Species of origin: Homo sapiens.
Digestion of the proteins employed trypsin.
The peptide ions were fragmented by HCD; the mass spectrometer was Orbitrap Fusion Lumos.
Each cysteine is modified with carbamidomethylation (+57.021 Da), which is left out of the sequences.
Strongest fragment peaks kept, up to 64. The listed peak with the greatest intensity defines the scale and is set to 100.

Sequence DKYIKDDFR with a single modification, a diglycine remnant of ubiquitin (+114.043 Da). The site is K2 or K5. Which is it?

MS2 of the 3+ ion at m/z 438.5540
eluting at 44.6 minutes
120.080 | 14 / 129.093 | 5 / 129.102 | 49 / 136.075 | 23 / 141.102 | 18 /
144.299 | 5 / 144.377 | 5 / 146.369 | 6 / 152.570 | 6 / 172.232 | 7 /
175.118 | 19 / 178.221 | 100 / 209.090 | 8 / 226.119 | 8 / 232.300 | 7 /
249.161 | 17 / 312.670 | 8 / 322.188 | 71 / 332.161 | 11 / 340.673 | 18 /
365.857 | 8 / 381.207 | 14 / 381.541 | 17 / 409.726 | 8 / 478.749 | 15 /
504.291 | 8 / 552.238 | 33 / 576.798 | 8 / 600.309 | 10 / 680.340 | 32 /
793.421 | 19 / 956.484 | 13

site: K2 | peptide: DK(+114.04)YIKDDFR. The observation of y5 2+ at 340.673, y5 at 680.340 and y6 at 793.421 is consistent with K2 and inconsistent with K5.

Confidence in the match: 99%
Identified fragments:
120.080,F immonium
136.075,Y immonium
175.118,y1
322.188,y2
332.161,y5-NH3 2+
340.673,y5 2+
478.749,y7 2+
552.238,y4
680.340,y5
793.421,y6
956.484,y7